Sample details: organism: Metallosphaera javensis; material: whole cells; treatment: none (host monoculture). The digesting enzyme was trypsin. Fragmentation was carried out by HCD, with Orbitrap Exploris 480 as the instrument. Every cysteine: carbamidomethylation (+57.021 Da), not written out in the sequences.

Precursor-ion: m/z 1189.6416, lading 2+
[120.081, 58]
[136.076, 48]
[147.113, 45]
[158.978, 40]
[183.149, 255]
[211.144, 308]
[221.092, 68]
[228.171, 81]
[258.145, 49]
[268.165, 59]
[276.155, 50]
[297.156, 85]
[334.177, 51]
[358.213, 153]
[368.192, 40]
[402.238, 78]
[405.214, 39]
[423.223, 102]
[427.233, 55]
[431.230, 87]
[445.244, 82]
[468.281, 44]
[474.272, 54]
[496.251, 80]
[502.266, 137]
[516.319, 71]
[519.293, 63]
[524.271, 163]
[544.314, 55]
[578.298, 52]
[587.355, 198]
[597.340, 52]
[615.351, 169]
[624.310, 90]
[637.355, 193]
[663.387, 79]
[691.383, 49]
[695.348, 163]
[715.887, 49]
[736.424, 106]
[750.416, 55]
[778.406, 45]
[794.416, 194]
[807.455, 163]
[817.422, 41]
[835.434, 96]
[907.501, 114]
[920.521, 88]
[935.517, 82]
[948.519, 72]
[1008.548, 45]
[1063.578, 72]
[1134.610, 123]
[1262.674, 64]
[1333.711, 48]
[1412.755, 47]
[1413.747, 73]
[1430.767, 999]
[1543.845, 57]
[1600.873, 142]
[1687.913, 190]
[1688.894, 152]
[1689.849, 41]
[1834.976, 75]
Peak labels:
147.113 y1 +K
276.155 y2 +E
423.223 y3 +F
524.271 y4 +T
637.355 y5 +L
736.424 y6 +V
807.455 y7 +A
935.517 y8 +Q
1063.578 y9 +Q
1134.610 y10 +A
1262.674 y11 +Q
1333.711 y12 +A
1430.767 y13 +P
715.887 y13^2+
1543.845 y14 +L
1600.873 y15 +G
1687.913 y16 +S
1834.976 y17 +F
221.092 b2 +YG
334.177 b3 +L
431.230 b4 +P
544.314 b5 +L
691.383 b6 +F
778.406 b7 +S
835.434 b8 +G
948.519 b9 +L
258.145 y2-18
405.214 y3-18
1412.755 y13-18
1413.747 y13-17
817.422 b8-18
516.319 a5
663.387 a6
750.416 a7
920.521 a9
183.149 int LP-28
211.144 int LP
268.165 int GLP
297.156 int PAQ
358.213 int PLF
368.192 int PAQA
427.233 int QQAV
445.244 int PLFS
496.251 int PAQAQ
502.266 int PLFSG
615.351 int PLFSGL
624.310 int PAQAQQ
120.081 imm F
136.076 imm Y
Sequence: YGLPLFSGLPAQAQQAVLTFEK - almost certain
Theoretical neutral mass: 2377.2682 Da
Mass error: +0.2 ppm
Matched intensity: 80%
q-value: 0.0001
Stretches of unproven order: Y1-G2